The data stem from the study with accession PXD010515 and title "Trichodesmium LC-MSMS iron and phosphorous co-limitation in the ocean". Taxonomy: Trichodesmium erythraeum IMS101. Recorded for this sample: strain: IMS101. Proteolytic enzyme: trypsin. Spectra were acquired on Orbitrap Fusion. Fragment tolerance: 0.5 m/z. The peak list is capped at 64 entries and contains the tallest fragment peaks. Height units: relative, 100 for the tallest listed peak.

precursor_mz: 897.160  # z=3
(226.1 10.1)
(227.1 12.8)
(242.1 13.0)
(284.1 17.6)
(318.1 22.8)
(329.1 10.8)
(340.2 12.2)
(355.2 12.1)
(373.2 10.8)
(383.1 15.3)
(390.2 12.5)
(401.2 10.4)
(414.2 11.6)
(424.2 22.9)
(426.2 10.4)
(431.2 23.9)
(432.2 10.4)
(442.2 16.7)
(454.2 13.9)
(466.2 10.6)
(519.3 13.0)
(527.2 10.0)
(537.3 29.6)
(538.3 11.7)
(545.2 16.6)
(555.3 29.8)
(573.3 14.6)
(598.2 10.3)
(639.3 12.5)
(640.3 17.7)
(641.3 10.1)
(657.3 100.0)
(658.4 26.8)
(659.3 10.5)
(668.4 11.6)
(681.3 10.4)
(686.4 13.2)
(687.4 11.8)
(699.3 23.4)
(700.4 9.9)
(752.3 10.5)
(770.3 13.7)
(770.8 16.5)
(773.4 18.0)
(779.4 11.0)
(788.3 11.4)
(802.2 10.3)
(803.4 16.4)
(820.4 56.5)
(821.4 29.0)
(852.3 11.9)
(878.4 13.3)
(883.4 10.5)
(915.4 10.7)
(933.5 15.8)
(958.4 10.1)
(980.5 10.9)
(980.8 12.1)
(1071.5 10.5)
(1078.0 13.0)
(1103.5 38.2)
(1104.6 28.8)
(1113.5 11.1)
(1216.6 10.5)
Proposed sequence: ATSLSLIPTTTGSATAIGLIYPELNGK
P(correct): 0.90
Modified residues: none | Chemical formula: C120H201N29O40 | Calculated monoisotopic mass: 2688.4586 Da | Share of listed intensity explained: 50% | Bond coverage: 10 of 26 | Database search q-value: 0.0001 | Observed mass: 2688.458 Da
Identified fragments:
(226.1 10.1) = ?
(227.1 12.8) = ?
(242.1 13.0) = b3-H2O
(284.1 17.6) = ?
(318.1 22.8) = y3
(329.1 10.8) = ?
(340.2 12.2) = ?
(355.2 12.1) = b4-H2O
(373.2 10.8) = b4
(383.1 15.3) = ?
(390.2 12.5) = ?
(401.2 10.4) = ?
(414.2 11.6) = y4-NH3
(424.2 22.9) = ?
(426.2 10.4) = ?
(431.2 23.9) = y4
(432.2 10.4) = ?
(442.2 16.7) = b5-H2O
(454.2 13.9) = ?
(466.2 10.6) = ?
(519.3 13.0) = ?
(527.2 10.0) = ?
(537.3 29.6) = ?
(538.3 11.7) = ?
(545.2 16.6) = ?
(555.3 29.8) = b6-H2O
(573.3 14.6) = b6
(598.2 10.3) = ?
(639.3 12.5) = y6-H2O
(640.3 17.7) = y6-NH3
(641.3 10.1) = ?
(657.3 100.0) = y6
(658.4 26.8) = y6 isotope
(659.3 10.5) = ?
(668.4 11.6) = b7-H2O
(681.3 10.4) = ?
(686.4 13.2) = b7
(687.4 11.8) = ?
(699.3 23.4) = ?
(700.4 9.9) = ?
(752.3 10.5) = ?
(770.3 13.7) = ?
(770.8 16.5) = ?
(773.4 18.0) = ?
(779.4 11.0) = ?
(788.3 11.4) = ?
(802.2 10.3) = ?
(803.4 16.4) = y7-NH3
(820.4 56.5) = y7
(821.4 29.0) = y7 isotope
(852.3 11.9) = ?
(878.4 13.3) = ?
(883.4 10.5) = ?
(915.4 10.7) = ?
(933.5 15.8) = y8
(958.4 10.1) = ?
(980.5 10.9) = ?
(980.8 12.1) = ?
(1071.5 10.5) = ?
(1078.0 13.0) = ?
(1103.5 38.2) = y10
(1104.6 28.8) = y10 isotope
(1113.5 11.1) = ?
(1216.6 10.5) = y11